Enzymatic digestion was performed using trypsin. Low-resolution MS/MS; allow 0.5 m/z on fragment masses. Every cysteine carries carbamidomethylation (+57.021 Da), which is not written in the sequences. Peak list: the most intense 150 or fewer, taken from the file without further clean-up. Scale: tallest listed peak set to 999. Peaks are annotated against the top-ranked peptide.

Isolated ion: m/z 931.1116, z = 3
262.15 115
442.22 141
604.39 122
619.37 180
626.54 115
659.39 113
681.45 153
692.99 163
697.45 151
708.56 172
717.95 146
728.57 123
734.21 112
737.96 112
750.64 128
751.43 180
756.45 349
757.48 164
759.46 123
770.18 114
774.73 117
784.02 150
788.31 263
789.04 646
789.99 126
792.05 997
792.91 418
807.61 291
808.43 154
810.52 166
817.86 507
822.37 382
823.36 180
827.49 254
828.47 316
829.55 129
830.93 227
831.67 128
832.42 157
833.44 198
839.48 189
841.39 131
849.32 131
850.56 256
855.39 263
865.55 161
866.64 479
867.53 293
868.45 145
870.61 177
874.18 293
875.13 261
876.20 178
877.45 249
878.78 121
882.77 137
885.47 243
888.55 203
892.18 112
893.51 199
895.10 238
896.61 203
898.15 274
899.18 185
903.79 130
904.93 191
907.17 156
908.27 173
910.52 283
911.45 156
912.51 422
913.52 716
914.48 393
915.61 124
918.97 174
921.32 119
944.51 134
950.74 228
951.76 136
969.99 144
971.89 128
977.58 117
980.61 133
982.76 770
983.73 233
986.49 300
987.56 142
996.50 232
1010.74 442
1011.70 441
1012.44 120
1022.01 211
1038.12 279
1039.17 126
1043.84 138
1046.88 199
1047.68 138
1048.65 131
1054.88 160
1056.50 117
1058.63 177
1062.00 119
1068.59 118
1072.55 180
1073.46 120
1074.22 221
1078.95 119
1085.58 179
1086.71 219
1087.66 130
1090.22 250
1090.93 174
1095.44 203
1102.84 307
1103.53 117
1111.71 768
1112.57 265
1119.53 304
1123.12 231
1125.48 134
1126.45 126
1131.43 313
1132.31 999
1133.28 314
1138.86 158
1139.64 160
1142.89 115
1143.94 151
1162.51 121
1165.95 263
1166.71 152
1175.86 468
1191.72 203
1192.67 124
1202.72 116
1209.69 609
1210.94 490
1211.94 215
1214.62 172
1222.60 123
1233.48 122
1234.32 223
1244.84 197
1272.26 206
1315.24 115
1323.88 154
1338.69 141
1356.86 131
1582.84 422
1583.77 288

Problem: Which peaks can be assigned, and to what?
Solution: 619.37: y4, 756.45: y5 +H, 885.47: y6 +E, 986.49: y7 +T, 1085.58: y8 +V, 1214.62: y9 +E, 1582.84: y13, 792.05: y13++, 827.49: y14++ +A, 982.76: y18++, 1111.71: y20++ +EE, 1175.86: y21++ +K, 1210.94: y22++ +A, 442.22: b5, 828.47: b8 +KEE, 996.50: b10 +PA, 1209.69: b13 +AAA, 903.79: b19++, 1244.84: b24++, 681.45: b7-H2O, 757.48: y5 13C, 829.55: b8 13C, 987.56: y7 13C, 1583.77: y13 13C

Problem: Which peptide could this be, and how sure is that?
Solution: EVAAAKEEPAAAAPAAEEVTEHWEER, probability 0.99